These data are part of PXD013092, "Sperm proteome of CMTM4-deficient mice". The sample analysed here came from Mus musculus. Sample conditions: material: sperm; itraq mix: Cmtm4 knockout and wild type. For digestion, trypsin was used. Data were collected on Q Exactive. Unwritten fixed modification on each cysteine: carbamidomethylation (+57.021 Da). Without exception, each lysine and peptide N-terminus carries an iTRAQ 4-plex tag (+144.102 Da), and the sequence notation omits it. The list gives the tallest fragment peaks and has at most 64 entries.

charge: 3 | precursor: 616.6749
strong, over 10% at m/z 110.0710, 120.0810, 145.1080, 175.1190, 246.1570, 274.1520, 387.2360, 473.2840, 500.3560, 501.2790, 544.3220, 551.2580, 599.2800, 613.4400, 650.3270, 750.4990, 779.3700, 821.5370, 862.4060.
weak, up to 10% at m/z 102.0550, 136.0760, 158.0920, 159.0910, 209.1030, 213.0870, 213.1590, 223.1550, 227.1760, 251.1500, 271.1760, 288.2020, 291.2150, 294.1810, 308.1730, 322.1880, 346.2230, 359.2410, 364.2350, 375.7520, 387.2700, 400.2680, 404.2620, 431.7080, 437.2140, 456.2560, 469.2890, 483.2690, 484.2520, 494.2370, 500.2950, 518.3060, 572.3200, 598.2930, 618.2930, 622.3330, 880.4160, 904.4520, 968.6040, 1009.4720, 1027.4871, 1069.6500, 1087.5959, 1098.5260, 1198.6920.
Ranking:
  YEGGVETFAHLIVLR: high, 99%
Molecular formula: C83[13C]3H134N21[15N]O23; Error: -1.9 ppm; Share of listed intensity explained: 44%; Backbone bonds with an ion: 14 of 14; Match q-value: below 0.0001
Fragment assignments:
| m/z | ion |
|---|---|
| 102.06 | imm(E) |
| 110.07 | imm(H) |
| 120.08 | imm(F) |
| 136.08 | imm(Y) |
| 145.11 | cleaved tag |
| 158.09 | y1-NH3 |
| 175.12 | y1 |
| 271.18 | y2-NH3 |
| 288.20 | y2 |
| 308.17 | b1 |
| 322.19 | int. AHL |
| 364.24 | int. HLI |
| 375.75 | y6^2 |
| 387.27 | y3 |
| 437.21 | b2 |
| 494.24 | b3 |
| 500.36 | y4 |
| 551.26 | b4 |
| 613.44 | y5 |
| 618.29 | b10^2 |
| 622.33 | a5 |
| 650.33 | b5 |
| 750.50 | y6 |
| 779.37 | b6 |
| 821.54 | y7 |
| 862.41 | b7-H2O |
| 880.42 | b7 |
| 968.60 | y8 |
| 1009.47 | b8-H2O |
| 1027.49 | b8 |
| 1069.65 | y9 |
| 1098.53 | b9 |
| 1198.69 | y10 |